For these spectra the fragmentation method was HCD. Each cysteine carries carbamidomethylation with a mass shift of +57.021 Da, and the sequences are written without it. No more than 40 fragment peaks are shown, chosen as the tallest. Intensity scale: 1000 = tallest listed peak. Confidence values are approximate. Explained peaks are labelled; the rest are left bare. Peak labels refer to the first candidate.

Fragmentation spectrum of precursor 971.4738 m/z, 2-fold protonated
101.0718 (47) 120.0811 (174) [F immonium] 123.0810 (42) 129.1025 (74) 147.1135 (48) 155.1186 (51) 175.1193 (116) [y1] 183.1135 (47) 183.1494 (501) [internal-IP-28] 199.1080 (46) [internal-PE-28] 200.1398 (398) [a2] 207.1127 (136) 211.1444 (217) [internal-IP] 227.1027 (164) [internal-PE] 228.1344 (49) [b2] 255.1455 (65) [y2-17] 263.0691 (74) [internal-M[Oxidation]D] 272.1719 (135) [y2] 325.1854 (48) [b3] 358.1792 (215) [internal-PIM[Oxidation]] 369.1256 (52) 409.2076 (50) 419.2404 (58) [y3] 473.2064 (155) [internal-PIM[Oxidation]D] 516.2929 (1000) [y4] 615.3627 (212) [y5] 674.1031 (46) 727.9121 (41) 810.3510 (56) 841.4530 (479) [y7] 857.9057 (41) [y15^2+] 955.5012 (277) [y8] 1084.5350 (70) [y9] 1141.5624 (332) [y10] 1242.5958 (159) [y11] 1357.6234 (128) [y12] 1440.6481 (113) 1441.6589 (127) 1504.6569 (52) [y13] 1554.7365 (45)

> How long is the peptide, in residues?
Its length is 17 residues.

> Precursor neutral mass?
The value is 1940.933 Da, the product of (m/z − 1.00728) and 2.

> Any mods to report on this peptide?
Yes (oxidation on M5).

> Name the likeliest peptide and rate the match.
NIPIM[Oxidation]DTGENPEVPFPR [confident, 99%]

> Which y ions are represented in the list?
y1, y2, y3, y4, y5, y7, y8, y9, y10, y11, y12, y13 and y15.